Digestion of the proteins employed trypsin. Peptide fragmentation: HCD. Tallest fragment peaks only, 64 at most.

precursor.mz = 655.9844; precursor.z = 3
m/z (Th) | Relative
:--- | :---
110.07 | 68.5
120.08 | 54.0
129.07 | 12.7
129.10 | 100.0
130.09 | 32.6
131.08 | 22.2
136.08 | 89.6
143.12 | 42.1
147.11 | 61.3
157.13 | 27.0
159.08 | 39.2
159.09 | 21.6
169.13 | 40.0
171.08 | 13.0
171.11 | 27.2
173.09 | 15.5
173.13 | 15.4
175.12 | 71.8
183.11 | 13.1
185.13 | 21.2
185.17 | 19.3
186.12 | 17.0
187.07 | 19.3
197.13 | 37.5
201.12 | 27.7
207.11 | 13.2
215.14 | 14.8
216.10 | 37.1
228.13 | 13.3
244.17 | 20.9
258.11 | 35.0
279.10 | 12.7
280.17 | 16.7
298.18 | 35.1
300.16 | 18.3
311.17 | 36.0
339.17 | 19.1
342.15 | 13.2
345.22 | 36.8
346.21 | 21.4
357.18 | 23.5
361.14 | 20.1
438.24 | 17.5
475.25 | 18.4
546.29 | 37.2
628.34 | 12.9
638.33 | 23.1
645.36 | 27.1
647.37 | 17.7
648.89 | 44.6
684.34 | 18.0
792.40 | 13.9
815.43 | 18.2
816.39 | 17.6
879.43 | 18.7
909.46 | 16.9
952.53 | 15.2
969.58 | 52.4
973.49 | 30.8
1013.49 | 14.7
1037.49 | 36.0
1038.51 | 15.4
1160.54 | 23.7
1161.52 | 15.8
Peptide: EGAVVSASDISASM(ox)VAEAQK
Confidence in the match: 0.99
Close rivals: none close
Precursor error: -2.4 ppm | Explained intensity: 33% | Cleavages seen: 11 of 19 | Measured neutral mass: 1964.931 Da | Residues whose order the peaks leave open: E1-G2, V5-I10, S11-A12, A18-Q19
Assigned peaks:
147.11: y1
346.21: y3
475.25: y4
546.29: y5
645.36: y6
792.40: y7
879.43: y8
1037.49: y10
187.07: b2
258.11: b3
357.18: b4
129.10: y1-H2O
130.09: y1-NH3
628.34: y6-NH3
815.43: y8-CH4SO
339.17: b4-H2O
438.24: b5-H2O
159.08: a2
228.13: internal GAV
300.16: internal VAE
361.14: internal SASD